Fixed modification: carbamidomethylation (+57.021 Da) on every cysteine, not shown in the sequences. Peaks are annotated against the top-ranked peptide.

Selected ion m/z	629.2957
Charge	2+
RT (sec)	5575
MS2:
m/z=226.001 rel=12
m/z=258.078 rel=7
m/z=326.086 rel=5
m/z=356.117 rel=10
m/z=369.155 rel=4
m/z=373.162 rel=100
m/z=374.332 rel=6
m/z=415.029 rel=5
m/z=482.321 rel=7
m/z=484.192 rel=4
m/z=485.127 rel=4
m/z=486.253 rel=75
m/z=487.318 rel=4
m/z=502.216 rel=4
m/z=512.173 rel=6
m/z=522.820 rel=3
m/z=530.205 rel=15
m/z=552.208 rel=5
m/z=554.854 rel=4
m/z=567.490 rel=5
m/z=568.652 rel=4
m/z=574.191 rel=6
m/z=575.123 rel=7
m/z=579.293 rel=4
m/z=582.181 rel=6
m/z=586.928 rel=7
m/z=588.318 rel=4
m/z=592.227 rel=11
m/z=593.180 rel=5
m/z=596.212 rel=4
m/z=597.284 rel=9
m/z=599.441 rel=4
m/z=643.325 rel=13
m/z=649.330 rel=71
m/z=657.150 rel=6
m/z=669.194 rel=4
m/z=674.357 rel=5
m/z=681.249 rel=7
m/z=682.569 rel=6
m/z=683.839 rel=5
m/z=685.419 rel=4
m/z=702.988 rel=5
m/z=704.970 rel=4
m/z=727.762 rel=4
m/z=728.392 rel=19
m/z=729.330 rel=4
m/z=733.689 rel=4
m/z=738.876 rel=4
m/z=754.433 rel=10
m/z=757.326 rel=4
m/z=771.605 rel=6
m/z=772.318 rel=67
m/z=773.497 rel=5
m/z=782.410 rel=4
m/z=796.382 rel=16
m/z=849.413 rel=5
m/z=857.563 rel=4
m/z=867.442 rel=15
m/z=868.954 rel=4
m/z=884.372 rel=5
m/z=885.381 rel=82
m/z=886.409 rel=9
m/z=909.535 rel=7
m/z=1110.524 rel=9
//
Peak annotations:
y3	373.162
b8	885.381
y4	486.253
b7	772.318
y6	728.392
b8-H2O	867.442
b5	530.205
b10	1110.524
y5-H2O	597.284
a5	502.216
ID: IDN(deam)GEIEIPQE
Estimated confidence: favoured
Close rivals: none

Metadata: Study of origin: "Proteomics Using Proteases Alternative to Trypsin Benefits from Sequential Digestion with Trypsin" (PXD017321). The sample was taken from Schizosaccharomyces pombe OY26. Experimental condition: strain: oy26; material: whole cell lysate; extract: in-gel digest with GluC. Protease: Glu-C. Which instrument and fragmentation? LTQ Orbitrap Elite and CID.